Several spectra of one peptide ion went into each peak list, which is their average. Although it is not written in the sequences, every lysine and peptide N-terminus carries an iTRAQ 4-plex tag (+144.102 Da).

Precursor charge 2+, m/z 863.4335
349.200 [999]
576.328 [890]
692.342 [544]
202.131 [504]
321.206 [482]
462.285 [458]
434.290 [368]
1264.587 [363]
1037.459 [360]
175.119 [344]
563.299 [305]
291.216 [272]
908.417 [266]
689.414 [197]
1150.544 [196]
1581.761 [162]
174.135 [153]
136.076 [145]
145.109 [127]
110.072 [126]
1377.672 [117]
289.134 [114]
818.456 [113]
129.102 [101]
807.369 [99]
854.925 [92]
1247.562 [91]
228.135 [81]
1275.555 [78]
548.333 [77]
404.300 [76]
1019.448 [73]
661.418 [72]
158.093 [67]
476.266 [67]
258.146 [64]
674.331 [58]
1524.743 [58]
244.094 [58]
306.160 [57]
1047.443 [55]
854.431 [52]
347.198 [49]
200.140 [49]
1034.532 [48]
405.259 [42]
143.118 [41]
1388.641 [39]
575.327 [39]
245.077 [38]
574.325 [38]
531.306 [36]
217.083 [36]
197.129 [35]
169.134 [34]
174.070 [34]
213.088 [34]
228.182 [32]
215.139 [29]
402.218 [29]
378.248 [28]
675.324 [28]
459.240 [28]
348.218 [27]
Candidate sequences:
1. GFINIETDESGLMR: 99%
Chemical formula: C71[13C]3H120N19[15N]O25S
Monoisotopic mass: 1724.8525 Da
Share of listed intensity explained: 84%
Bond coverage: 12 of 13
Stretches of unproven order: G11-L12
Fragment matches: 349.200 b2, 576.328 b4, 692.342 y6, 202.131 b1, 321.206 a2, 462.285 b3, 434.290 a3, 1264.587 y11, 1037.459 y9, 175.119 y1, 563.299 y5, 908.417 y8, 689.414 b5, 1150.544 y10, 174.135 a1, 145.109 cleaved tag, 1377.672 y12, 289.134 y2-NH3, 818.456 b6, 807.369 y7, 854.925 precursor-NH3++, 1247.562 y11-NH3, 228.135 IN internal, 548.333 a4, 1019.448 y9-H2O, 661.418 a5, 158.093 y1-NH3, 476.266 y4, 258.146 SGL internal, 674.331 y6-H2O, 1524.743 y13, 306.160 y2, 854.431 precursor-H2O++, 200.140 IN-CO internal, 1034.532 b8, 245.077 DE internal, 217.083 TD internal, 402.218 y3-NH3, 675.324 y6-H2O 13C, 459.240 y4-NH3

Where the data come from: The origin of the sample is Plasmodium falciparum. Dissociation method: HCD.